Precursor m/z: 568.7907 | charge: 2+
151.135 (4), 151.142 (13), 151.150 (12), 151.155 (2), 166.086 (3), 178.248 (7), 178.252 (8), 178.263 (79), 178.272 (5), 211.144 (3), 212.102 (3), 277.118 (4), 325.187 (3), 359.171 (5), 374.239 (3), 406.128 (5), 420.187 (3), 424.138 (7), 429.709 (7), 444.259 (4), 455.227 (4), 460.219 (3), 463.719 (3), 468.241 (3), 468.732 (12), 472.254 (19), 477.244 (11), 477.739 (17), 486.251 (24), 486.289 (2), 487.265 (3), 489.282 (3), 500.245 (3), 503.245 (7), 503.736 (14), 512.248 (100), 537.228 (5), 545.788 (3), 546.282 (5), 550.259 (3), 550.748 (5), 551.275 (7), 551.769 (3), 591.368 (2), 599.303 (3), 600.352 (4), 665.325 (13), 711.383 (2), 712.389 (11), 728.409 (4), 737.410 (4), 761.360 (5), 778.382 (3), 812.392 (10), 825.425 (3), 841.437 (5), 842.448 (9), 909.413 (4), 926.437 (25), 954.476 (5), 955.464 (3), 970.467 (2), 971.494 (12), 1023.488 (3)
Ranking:
#1 LPNFKQNEF, 99%
Mods: none
Formula: C53H77N13O15
Monoisotopic mass: 1135.5662 Da
Precursor mass error: +0.6 ppm
Cleavages seen: 8 of 8
Protein match: Sorting nexin-6 (SNX6, Q9UNH7)
Location: 56-64
Protein's organism: Homo sapiens
Fragment assignments:
| m/z | ion |
|---|---|
| 166.09 | y(1) |
| 211.14 | b(2) |
| 212.10 | PN internal |
| 277.12 | y(2)-18 |
| 325.19 | b(3) |
| 359.17 | PNF internal |
| 444.26 | a(4) |
| 455.23 | b(4)-17 |
| 463.72 | y(7)(2+) |
| 472.25 | b(4) |
| 477.24 | b(8)-18(2+) |
| 477.74 | b(8)-17(2+) |
| 486.25 | b(8)(2+) |
| 487.27 | PNFK internal |
| 500.25 | KQNE internal |
| 503.25 | y(8)-18(2+) |
| 503.74 | y(8)-17(2+) |
| 512.25 | y(8)(2+) |
| 537.23 | y(4) |
| 600.35 | b(5) |
| 665.33 | y(5) |
| 711.38 | b(6)-17 |
| 728.41 | b(6) |
| 812.39 | y(6) |
| 825.43 | b(7)-17 |
| 842.45 | b(7) |
| 909.41 | y(7)-17 |
| 926.44 | y(7) |
| 954.48 | b(8)-17 |
| 971.49 | b(8) |
| 1023.49 | y(8) |
Further peaks fit a co-eluting peptide: QVIEEIEEM[Oxidation] (2+), giving y(3) 424.14, b(5) 599.30, b(6) 712.39, b(8) 970.47

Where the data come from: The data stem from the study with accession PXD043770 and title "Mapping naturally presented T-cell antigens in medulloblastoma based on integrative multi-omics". The sample analysed here came from Homo sapiens. Was there a digestion step? No, the peptides were measured without protease treatment. Instrument: Orbitrap Fusion Lumos (fragmentation by CID).